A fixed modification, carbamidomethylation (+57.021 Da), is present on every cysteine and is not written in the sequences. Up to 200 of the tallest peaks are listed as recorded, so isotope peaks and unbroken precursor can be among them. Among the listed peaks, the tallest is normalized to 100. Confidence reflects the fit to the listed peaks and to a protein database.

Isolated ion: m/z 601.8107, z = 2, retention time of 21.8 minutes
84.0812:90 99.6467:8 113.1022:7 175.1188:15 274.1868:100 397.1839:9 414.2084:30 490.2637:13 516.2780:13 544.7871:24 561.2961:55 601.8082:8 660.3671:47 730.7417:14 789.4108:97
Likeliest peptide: NGK(gg)EVATDVR [99%]
Molecular formula: C48H83N17O19
Share of listed intensity explained: 78%
Precursor neutral mass: 1201.607 Da
Order taken from the database: T7-D8
Ions assigned: 175.12 y1, 274.19 y2, 490.26 y4, 561.30 y5, 660.37 y6, 789.41 y7, 516.28 y8++, 544.79 y9++, 414.21 b3, 397.18 b3-NH3, 601.81 p++

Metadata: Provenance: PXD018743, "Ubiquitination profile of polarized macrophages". organism=Mus musculus. Experimental condition: material: macrophages; treatment: vehicle (PBS); extract: K-ε-GG ubiquitin remnant peptide enrichment. The proteins underwent trypsin digestion. For these measurements the instrument was Q Exactive and fragmentation was done by HCD.